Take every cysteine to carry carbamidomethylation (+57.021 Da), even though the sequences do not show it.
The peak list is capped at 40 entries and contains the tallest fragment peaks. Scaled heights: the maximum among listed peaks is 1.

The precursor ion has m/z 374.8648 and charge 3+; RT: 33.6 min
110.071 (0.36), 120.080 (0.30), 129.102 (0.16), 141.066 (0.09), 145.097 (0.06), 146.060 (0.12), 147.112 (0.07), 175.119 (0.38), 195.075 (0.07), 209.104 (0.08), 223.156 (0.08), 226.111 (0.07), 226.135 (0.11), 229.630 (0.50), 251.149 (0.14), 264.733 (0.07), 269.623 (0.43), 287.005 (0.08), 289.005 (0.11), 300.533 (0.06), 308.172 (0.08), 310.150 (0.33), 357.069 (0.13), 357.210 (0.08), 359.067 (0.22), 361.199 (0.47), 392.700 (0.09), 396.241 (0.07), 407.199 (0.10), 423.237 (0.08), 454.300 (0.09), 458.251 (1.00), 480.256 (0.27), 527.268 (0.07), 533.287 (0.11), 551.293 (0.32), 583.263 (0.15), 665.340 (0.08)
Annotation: 110.071 = H immonium; 145.097 = a2; 175.119 = y1; 209.104 = int(AH); 223.156 = int(HL-CO); 229.630 = y3++; 251.149 = int(HL); 308.172 = int(HLG); 310.150 = b3; 361.199 = y2; 423.237 = b4; 458.251 = y3; 480.256 = b5; 533.287 = b6-H2O; 551.293 = b6; 665.340 = b7
Candidate: TAHLGANPWR (confident, 99%)
Precursor error: -0.4 ppm
Share of listed intensity explained: 61%
Bonds covered: 7 of 9
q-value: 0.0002
From protein: Platelet glycoprotein Ib beta chain (GP1BB, P13224)
Location: 83-92
Stretches of unproven order: T1-H3

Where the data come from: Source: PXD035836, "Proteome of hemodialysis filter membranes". The biological material was derived from Homo sapiens. For digestion, trypsin was used. Ion dissociation was performed by HCD.